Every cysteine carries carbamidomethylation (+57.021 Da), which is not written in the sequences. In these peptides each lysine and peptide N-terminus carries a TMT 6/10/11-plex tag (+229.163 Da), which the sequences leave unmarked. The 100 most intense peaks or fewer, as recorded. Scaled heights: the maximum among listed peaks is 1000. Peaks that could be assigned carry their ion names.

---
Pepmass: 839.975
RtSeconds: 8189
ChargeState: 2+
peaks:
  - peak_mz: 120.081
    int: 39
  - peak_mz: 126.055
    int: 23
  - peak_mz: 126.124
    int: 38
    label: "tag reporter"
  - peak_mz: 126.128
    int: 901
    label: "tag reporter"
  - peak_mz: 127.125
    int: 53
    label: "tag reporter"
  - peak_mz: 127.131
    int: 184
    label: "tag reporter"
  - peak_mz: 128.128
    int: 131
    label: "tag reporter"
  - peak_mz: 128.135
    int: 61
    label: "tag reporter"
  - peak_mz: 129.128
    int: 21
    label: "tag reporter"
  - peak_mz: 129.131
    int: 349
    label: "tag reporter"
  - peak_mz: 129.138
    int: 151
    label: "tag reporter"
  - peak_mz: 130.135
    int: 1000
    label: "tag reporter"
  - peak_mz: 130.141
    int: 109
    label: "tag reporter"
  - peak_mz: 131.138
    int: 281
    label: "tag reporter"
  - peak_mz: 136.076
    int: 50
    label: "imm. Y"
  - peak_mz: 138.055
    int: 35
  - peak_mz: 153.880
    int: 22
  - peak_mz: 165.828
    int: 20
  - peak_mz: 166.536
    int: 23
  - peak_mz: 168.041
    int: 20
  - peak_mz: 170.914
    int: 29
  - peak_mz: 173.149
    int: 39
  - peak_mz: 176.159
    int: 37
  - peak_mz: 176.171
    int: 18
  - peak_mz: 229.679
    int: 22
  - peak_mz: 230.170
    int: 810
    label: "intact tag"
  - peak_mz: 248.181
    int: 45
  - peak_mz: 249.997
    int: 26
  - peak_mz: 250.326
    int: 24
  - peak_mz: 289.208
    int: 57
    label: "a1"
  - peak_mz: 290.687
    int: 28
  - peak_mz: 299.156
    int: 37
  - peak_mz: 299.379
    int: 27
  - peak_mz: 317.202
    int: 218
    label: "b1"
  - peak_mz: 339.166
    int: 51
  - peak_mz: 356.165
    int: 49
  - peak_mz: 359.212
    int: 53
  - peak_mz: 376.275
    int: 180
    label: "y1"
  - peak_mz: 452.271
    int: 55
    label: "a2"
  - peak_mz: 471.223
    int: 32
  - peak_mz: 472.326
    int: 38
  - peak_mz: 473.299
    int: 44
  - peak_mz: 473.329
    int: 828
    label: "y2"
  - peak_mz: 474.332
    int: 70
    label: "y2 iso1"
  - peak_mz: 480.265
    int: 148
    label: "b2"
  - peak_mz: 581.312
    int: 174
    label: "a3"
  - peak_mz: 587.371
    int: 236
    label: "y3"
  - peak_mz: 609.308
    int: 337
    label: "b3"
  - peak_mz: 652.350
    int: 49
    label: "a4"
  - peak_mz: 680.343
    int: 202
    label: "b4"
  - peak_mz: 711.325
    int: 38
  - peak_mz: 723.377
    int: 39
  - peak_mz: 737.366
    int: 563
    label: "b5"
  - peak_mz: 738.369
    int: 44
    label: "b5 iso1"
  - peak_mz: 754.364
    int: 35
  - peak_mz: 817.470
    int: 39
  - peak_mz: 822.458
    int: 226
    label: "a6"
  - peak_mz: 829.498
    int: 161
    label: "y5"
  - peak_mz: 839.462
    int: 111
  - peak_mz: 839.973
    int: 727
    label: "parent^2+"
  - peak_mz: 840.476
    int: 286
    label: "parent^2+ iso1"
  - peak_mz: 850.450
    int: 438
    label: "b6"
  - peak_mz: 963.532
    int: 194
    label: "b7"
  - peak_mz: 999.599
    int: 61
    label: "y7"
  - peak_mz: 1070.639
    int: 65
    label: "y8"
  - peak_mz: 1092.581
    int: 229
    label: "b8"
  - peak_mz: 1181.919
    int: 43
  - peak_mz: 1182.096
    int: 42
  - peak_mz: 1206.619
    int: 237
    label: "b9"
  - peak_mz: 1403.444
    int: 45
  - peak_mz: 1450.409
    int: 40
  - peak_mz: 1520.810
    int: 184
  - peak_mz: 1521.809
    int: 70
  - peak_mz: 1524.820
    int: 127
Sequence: SYEAGILENPK
Reliability: 99%
Modified residues: only the fixed ones; Calculated mass: 1677.9343 Da; Cleavages seen: 10 of 10; Organism: Homo sapiens; Neutral mass: 1677.935 Da; Residues the ladder does not order: none

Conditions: The sample comes from Homo sapiens. Sample conditions: material: lung tissue; clinical group: never-smoker lung adenocarcinoma without EGFR or ALK alteration; extract: tryptic peptides, high-pH reversed-phase fraction, global proteome; fraction: 11. The protease used was trypsin. Fragmentation by HCD; spectra measured on Q Exactive.